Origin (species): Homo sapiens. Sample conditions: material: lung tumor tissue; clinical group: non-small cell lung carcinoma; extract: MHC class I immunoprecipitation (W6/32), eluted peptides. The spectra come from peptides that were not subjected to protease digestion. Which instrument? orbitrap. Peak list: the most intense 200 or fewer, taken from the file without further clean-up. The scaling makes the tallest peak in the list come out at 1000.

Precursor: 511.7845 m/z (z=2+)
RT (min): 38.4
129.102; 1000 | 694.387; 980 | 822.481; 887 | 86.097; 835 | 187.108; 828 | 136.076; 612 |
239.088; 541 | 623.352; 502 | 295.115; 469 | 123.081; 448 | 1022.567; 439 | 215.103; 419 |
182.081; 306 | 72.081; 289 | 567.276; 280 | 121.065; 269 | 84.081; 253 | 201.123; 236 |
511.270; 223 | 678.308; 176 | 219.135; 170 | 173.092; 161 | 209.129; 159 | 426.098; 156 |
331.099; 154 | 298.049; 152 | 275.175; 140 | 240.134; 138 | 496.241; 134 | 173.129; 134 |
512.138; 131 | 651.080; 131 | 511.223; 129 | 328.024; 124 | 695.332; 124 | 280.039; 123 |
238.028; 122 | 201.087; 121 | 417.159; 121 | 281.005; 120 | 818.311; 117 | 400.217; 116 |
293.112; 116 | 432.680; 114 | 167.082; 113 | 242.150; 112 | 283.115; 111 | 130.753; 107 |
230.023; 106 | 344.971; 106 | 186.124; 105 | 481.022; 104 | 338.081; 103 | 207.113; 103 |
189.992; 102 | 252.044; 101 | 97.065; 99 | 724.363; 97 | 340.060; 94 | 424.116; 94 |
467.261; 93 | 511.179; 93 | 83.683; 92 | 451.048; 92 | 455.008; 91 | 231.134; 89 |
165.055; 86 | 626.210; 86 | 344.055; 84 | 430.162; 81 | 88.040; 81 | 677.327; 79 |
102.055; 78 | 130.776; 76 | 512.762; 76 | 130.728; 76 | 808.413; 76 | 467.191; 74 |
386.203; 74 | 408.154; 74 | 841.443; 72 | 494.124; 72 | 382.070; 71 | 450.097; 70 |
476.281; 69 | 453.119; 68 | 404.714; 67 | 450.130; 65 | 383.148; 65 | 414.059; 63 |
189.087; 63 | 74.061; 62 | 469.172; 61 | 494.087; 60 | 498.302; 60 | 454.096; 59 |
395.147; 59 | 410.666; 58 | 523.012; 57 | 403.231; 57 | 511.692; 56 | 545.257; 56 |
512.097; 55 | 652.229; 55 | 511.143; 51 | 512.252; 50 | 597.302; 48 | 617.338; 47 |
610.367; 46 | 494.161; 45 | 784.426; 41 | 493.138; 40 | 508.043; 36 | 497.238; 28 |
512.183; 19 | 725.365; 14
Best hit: AEKAFTRSI (0.99)
Monoisotopic mass: 1021.5556 Da
Precursor mass error: -1.2 ppm
Matched intensity: 27%
Protein's organism: Homo sapiens
Neutral mass: 1021.554 Da
Annotated peaks: 219.135 [y2]; 476.281 [y4]; 623.352 [y5]; 694.387 [y6]; 822.481 [y7]; 201.087 [b2]; 400.217 [b4]; 201.123 [y2-H2O]; 403.231 [y7-NH3++]; 467.261 [y8-H2O++]; 173.092 [a2]; 1022.567 [parent]; 74.061 [immonium T]; 84.081 [immonium K-NH3]; 86.097 [immonium L/I]; 102.055 [immonium E]
Probable second peptide in the scan: DVIQAGKEY [z=2] - 182.081 [y1]; 215.103 [b2]; 496.241 [y4]; 567.276 [y5]; 695.332 [y6]; 808.413 [y7]; 841.443 [b8]